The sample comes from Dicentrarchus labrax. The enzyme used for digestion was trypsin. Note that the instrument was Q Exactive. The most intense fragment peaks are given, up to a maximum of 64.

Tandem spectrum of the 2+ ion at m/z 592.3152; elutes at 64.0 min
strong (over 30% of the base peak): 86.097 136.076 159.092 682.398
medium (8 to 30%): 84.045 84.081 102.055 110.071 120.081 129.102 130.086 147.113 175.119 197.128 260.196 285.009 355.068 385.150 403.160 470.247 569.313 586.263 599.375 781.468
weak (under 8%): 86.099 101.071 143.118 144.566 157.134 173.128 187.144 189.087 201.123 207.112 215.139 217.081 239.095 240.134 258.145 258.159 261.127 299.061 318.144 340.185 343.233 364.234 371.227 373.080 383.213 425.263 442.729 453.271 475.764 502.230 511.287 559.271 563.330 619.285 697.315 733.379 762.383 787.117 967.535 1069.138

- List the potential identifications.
  1) DTWVLVSAHR, very high

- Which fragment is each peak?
  86.097 is immonium L/I, 110.071 is immonium H, 159.092 is immonium W, 175.119 is y1, 189.087 is a2, 217.081 is b2, 240.134 is internal VSA-H2O, 258.145 is internal VSA, 371.227 is internal LVSA, 383.213 is y3, 385.150 is b3-H2O, 403.160 is b3, 470.247 is y4, 475.764 is y8-NH3^2, 502.230 is b4, 569.313 is y5, 682.398 is y6, 781.468 is y7, 967.535 is y8